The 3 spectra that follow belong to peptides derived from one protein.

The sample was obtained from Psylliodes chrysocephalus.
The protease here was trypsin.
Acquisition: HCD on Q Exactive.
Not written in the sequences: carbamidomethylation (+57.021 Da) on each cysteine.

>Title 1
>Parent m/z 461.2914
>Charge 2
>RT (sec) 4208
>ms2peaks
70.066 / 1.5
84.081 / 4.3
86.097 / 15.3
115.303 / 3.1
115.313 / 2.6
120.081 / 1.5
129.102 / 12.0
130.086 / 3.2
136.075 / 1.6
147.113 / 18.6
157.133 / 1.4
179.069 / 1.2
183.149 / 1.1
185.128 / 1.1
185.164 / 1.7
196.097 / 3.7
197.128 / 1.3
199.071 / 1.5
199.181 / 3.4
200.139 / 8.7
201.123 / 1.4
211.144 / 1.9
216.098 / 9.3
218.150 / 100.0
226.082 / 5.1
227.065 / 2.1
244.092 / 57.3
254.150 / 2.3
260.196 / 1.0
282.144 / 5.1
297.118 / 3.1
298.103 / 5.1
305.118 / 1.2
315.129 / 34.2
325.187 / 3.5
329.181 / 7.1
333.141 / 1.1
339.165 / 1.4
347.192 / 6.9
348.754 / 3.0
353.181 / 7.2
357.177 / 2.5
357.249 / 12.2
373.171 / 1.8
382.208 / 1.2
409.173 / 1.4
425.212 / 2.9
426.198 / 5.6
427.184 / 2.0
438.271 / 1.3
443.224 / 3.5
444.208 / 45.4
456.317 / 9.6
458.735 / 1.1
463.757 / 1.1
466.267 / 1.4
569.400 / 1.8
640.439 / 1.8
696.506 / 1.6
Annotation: y1 = 147.11; y2 = 260.20; y3 = 357.25; y4 = 456.32; y5 = 569.40; y6 = 640.44; b3 = 282.14; b4 = 353.18; b5 = 466.27; y1-H2O = 129.10; y1-NH3 = 130.09; a3 = 254.15; a4 = 325.19; a5 = 438.27; Imm-P = 70.07; Imm-K-NH3 = 84.08; Imm-L/I = 86.10
Top candidate: (-17.03)-QGLAIVPLK
Chance of being right: 0.99

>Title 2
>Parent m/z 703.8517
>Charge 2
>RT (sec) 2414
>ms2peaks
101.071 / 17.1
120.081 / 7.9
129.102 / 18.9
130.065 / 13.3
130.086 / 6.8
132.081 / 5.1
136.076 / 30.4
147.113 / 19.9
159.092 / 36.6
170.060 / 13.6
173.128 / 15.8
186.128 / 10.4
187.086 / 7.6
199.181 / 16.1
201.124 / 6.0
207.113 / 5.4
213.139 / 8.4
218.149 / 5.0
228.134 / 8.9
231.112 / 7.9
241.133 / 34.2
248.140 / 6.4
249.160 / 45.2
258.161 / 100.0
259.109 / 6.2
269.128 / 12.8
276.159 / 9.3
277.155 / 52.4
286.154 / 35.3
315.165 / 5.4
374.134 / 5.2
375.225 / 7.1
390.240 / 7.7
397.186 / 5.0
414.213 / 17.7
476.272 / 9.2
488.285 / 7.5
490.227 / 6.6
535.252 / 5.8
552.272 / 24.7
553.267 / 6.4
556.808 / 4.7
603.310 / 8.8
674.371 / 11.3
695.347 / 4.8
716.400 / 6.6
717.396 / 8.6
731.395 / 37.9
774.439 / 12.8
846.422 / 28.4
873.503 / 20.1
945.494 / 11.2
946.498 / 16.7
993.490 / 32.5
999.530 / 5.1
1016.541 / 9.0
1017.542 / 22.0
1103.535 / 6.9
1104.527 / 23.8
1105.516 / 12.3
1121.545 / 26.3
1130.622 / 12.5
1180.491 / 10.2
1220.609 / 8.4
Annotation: y1 = 147.11; y2 = 276.16; y3 = 375.23; y4 = 476.27; y6 = 674.37; y7 = 731.40; y8 = 846.42; y9 = 993.49; y10 = 1121.55; y11 = 1220.61; b2 = 286.15; b3 = 414.21; y1-H2O = 129.10; y1-NH3 = 130.09; y10-H2O = 1103.54; y10-NH3 = 1104.53; y10-H2O^2 = 552.27; b3-NH3 = 397.19; a2 = 258.16; internal TV-CO = 173.13; internal TV = 201.12; internal VQ = 228.13; internal VQFD = 490.23; Imm-Q = 101.07; Imm-F = 120.08; Imm-W = 159.09
Top candidate: WVQFDGPTTVEK
Chance of being right: 0.99
Likely co-fragmented peptide: LYIATQIDGNVAK (2+), giving y2 = 218.15; b2 = 277.16; b3 = 390.24; y5 = 488.29; y6 = 603.31; y10 = 1016.54

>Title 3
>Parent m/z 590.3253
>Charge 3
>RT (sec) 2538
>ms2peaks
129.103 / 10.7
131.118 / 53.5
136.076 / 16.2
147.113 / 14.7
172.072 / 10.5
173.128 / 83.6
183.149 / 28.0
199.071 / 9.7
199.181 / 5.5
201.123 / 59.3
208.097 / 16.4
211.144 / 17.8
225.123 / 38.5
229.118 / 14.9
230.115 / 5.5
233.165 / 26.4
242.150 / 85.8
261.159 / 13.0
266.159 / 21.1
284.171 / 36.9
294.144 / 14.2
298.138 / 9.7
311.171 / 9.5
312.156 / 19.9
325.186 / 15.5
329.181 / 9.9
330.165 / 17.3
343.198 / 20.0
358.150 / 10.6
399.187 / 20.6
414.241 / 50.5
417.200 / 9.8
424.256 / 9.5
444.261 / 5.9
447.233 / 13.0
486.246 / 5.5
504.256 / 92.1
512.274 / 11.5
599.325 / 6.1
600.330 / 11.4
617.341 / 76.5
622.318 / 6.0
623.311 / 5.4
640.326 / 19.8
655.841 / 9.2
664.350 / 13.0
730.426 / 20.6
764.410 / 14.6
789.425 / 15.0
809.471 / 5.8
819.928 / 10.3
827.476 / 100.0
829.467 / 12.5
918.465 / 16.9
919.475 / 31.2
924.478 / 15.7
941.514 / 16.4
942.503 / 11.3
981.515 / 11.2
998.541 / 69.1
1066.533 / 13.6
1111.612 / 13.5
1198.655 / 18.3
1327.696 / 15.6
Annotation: y1 = 147.11; y2 = 284.17; y3 = 447.23; y4 = 504.26; y5 = 617.34; y6 = 730.43; y7 = 827.48; y7^2 = 414.24; y8 = 941.51; y9 = 998.54; y10 = 1111.61; y11 = 1198.66; y12 = 1327.70; y12^2 = 664.35; y14^2 = 764.41; b2 = 242.15; b3 = 343.20; y1-H2O = 129.10; y2-H2O = 266.16; y4-H2O = 486.25; y9-NH3 = 981.52; y12-NH3^2 = 655.84; y15-NH3^2 = 819.93; b2-NH3 = 225.12; b3-H2O = 325.19; b4-H2O = 424.26; b6-H2O = 640.33; b9-H2O = 924.48; internal GN = 172.07; internal TV-CO = 173.13; internal PL-CO = 183.15; internal TV = 201.12; internal PL = 211.14; internal VE = 229.12; internal QT = 230.12; internal QTV-H2O = 311.17; internal TVE-H2O = 312.16; internal QTV = 329.18; internal TVE = 330.17; internal GYH = 358.15; internal TVES = 417.20; Imm-Y = 136.08
Top candidate: IQTVESIGNPLIGYHK
Chance of being right: 0.99

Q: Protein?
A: Indole-3-acetaldehyde oxidase (PSYICH_LOCUS2280, A0A9P0CKE7).

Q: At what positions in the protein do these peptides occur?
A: IQTVESIGNPLIGYHK (86-101), QGLAIVPLK (939-947), WVQFDGPTTVEK (1223-1234).

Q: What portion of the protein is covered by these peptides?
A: Coverage by residue: 37 of 1249 (3%).